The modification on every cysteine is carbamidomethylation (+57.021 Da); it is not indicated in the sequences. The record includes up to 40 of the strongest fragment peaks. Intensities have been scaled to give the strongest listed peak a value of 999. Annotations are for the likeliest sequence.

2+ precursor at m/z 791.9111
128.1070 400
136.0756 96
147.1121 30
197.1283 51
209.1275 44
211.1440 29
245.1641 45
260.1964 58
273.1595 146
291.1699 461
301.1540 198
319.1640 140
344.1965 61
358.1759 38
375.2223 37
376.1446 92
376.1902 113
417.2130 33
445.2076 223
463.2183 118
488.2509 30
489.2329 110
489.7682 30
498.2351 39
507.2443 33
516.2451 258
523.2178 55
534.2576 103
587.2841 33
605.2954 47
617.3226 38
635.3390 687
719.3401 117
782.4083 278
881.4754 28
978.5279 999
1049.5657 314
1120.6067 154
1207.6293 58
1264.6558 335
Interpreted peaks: y1 +K 147.1121 | y2 +L 260.1964 | y3 +D 375.2223 | y5 +PY 635.3390 | y6 +F 782.4083 | y7 +V 881.4754 | y8 +P 978.5279 | y8^2 489.7682 | y9 +A 1049.5657 | y10 +A 1120.6067 | y11 +S 1207.6293 | y12 +G 1264.6558 | b2 +(ac)-LY 319.1640 | b3 +G 376.1902 | b4 +S 463.2183 | b5 +A 534.2576 | b6 +A 605.2954 | y5-18 617.3226 | b2-18 301.1540 | b3-18 358.1759 | b4-18 445.2076 | b5-18 516.2451 | b6-18 587.2841 | a1 128.1070 | a2 291.1699 | int(PV) 197.1283 | int(PVF) 344.1965 | int(PYDL) 489.2329 | int(FPYD) 523.2178 | int(PVFPYD) 719.3401 | immonium Y 136.0756
Sequences that fit: {"(ac)-LYGSAAPVFPYDLK": "favoured"}

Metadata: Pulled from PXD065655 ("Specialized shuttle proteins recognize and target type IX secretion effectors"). Sample origin: Flavobacterium johnsoniae. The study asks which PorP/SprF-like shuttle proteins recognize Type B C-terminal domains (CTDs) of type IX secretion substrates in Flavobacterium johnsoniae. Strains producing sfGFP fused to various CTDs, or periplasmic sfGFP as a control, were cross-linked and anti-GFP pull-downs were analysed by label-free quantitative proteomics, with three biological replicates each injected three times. Sample conditions: strain: CJ1827 (streptomycin-resistant derivative of ATCC 17061); material: cell lysate; medium: Casitone Yeast Extract (CYE); extract: anti-GFP co-immunoprecipitation after DSSO cross-linking. Digestion was done with trypsin. Acquired on Q Exactive Plus. Fragment m/z values are singly charged equivalents where a charge could be assigned, and as recorded otherwise.